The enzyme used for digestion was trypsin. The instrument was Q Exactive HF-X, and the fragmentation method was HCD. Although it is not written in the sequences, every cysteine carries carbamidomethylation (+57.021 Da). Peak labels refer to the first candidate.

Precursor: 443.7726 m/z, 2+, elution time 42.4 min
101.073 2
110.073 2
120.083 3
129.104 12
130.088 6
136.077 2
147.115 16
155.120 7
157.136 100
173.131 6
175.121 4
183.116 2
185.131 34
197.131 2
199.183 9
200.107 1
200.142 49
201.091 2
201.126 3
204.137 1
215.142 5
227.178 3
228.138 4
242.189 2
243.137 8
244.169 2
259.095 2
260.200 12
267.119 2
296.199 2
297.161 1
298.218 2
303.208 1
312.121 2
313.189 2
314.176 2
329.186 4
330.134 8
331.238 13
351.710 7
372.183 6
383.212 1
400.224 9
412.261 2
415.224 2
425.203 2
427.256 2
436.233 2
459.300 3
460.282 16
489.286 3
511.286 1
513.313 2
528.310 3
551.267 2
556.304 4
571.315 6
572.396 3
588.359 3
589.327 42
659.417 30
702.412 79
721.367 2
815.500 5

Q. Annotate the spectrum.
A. 147.115 y1, 260.200 y2, 331.238 y3, 460.282 y4, 589.327 y5, 702.412 y6, 351.710 y6++, 815.500 y7, 185.131 b2, 298.218 b3, 427.256 b4, 556.304 b5, 129.104 y1-H2O, 130.088 y1-NH3, 242.189 y2-H2O, 571.315 y5-H2O, 157.136 a2, 528.310 a5, 199.183 internal LI-CO, 201.091 internal EA, 215.142 internal IE-CO, 227.178 internal LI, 243.137 internal IE, 259.095 internal EE, 312.121 internal EEA-H2O, 314.176 internal EAL, 330.134 internal EEA, 372.183 internal IEE

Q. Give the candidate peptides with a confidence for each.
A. ALIEEALK
Estimated probability: 99%

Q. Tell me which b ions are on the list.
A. b2, b3, b4 and b5.